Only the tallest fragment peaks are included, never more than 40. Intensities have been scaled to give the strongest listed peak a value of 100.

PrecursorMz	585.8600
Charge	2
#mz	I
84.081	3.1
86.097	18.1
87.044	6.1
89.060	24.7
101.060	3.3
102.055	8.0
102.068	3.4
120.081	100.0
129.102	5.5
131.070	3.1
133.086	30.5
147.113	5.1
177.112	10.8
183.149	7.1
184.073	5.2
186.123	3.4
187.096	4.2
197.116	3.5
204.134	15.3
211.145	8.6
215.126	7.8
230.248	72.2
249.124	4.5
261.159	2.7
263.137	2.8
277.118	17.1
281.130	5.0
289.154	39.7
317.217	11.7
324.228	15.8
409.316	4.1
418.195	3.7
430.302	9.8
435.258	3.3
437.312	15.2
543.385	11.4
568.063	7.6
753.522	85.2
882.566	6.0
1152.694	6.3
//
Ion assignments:
m/z 147.113: y1 +K
m/z 204.134: y2 +G
m/z 317.217: y3 +L
m/z 430.302: y4 +L
m/z 543.385: y5 +L
m/z 753.522: y7 +PI
m/z 882.566: y8 +E
m/z 289.154: b2 +(+27.99)-IF
m/z 418.195: b3 +E
m/z 129.102: y1-18
m/z 186.123: y2-18
m/z 261.159: a2
m/z 183.149: PI-28 internal
m/z 211.145: PI internal
m/z 249.124: FE-28 internal
m/z 277.118: FE internal
m/z 324.228: PIL internal
m/z 437.312: PILL internal
m/z 84.081: imm(K-17)
m/z 86.097: imm(L/I)
m/z 102.055: imm(E)
m/z 120.081: imm(F)
Best candidate: (+27.99)-IFEPILLLGK
Chance of being right: 85%
Elemental formula: C58H95N11O14
Precursor error: -0.5 ppm
Intensity explained: 66%
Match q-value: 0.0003
Measured neutral mass: 1169.705 Da
Residues the ladder does not order: I1-F2, P4-I5

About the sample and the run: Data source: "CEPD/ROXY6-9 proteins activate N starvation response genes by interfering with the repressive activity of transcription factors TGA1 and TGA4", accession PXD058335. In terms of species, the sample is from Arabidopsis thaliana. The sample: strain: Col-0; material: root; treatment: biotin 150 µM, 1 h; extract: streptavidin pull-down of biotinylated proteins. Proteins were cut into peptides with trypsin. The experiment used Q Exactive HF as its mass spectrometer. Fragments with a clear isotope pattern were recalculated as singly charged ions.